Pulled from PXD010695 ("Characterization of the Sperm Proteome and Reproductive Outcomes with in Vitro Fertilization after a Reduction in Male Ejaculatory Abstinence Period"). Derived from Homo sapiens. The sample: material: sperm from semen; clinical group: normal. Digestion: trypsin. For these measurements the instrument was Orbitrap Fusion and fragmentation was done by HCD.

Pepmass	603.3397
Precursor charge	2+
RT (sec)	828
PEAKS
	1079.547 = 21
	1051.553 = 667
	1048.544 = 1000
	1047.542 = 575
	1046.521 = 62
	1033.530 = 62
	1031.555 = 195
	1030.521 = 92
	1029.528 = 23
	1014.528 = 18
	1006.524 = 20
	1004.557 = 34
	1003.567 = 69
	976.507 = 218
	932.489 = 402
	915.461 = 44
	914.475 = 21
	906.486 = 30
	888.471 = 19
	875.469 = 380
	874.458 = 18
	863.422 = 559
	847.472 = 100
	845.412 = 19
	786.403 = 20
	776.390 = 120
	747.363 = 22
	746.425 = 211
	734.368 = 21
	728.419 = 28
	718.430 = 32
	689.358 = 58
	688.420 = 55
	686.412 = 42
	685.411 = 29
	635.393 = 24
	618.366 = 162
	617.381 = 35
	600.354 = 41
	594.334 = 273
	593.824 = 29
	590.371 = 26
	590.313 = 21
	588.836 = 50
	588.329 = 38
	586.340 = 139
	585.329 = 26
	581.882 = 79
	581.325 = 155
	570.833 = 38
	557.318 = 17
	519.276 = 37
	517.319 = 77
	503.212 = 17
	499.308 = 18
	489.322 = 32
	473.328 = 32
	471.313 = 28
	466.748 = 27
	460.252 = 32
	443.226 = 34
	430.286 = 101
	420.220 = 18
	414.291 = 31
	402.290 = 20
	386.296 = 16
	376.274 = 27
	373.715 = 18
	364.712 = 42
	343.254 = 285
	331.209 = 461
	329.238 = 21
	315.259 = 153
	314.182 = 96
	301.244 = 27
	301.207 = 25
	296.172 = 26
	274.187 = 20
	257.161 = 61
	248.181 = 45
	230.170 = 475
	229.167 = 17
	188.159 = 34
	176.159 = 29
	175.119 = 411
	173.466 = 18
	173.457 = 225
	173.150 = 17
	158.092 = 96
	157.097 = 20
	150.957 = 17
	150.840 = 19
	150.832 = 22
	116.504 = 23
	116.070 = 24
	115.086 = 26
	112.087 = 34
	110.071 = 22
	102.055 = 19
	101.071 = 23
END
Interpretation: [+229.1629]-LSSTQEGVR (very high)
Molecular formula: C47[13C]4H89N14[15N]O18 | Calculated monoisotopic mass: 1204.6615 Da | Precursor mass error: +2.8 ppm | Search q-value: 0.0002 | Protein: Proteasome adapter and scaffold protein ECM29 (ECPAS, Q5VYK3) | Measured neutral mass: 1204.665 Da | Order not fixed by the main ion series: none
Fragment assignments:
175.12  y_1
274.19  y_2
331.21  y_3
460.25  y_4
689.36  y_6
776.39  y_7
863.42  y_8
343.25  b_1
430.29  b_2
517.32  b_3
618.37  b_4
746.43  b_5
875.47  b_6
932.49  b_7
1031.56  b_8
158.09  y_1-NH3
257.16  y_2-NH3
314.18  y_3-NH3
443.23  y_4-NH3
845.41  y_8-H2O
499.31  b_3-H2O
600.35  b_4-H2O
728.42  b_5-H2O
914.48  b_7-H2O
915.46  b_7-NH3
1014.53  b_8-NH3
315.26  a_1
402.29  a_2
489.32  a_3
590.37  a_4
718.43  a_5
847.47  a_6
1003.57  a_8
594.33  precursor-H2O++
157.10  GV internal
101.07  imm(Q)
102.06  imm(E)
112.09  imm(R-NH3)
230.17  intact tag